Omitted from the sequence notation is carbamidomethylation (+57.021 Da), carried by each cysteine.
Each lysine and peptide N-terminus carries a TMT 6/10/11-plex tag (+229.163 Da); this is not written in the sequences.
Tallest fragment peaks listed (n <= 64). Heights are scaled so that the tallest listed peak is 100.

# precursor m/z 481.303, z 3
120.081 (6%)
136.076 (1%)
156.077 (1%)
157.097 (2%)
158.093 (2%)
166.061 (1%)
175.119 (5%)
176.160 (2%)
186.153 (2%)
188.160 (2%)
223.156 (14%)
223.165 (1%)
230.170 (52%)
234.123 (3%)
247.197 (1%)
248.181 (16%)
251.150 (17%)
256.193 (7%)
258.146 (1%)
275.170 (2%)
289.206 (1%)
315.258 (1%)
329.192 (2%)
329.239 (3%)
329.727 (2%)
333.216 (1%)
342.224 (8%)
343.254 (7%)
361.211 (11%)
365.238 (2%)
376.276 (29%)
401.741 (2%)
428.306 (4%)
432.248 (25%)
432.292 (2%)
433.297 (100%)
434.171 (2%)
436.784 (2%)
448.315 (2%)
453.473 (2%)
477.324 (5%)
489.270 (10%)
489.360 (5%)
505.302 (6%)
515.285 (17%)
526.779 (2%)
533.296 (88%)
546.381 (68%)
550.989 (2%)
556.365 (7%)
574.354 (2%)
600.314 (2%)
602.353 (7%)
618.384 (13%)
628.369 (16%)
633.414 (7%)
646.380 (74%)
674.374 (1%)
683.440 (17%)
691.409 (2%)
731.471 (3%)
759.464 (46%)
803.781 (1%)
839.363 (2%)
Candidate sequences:
* MATILHLGK 99%
Modifications: only the fixed ones; Molecular formula: C60[13C]8H118N14[15N]2O15S; Theoretical neutral mass: 1440.8892 Da; Intensity explained: 81%; Source protein: Coatomer subunit beta (COPB1, P53618); Location: 589-597; Species: Homo sapiens; Precursor neutral mass: 1440.887 Da; Residues the ladder does not order: none
Ion assignments: y(1) = 376.276 | y(2) = 433.297 | y(3) = 546.381 | y(4) = 683.440 | y(4)^2 = 342.224 | b(1) = 361.211 | b(2) = 432.248 | b(3) = 533.296 | b(4) = 646.380 | b(5) = 759.464 | b(7)^2 = 505.302 | b(3)-H2O = 515.285 | b(4)-H2O = 628.369 | a(1) = 333.216 | a(4) = 618.384 | a(5) = 731.471 | int. LH-CO = 223.156 | int. LH = 251.150 | intact tag = 230.170

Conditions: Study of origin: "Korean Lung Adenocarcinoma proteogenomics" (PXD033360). The analysed material came from Homo sapiens. Sample conditions: material: lung tissue; clinical group: never-smoker lung adenocarcinoma without EGFR or ALK alteration; extract: tryptic peptides, high-pH reversed-phase fraction, global proteome; fraction: 6. For digestion, trypsin was used. Recorded with HCD fragmentation (instrument: Q Exactive).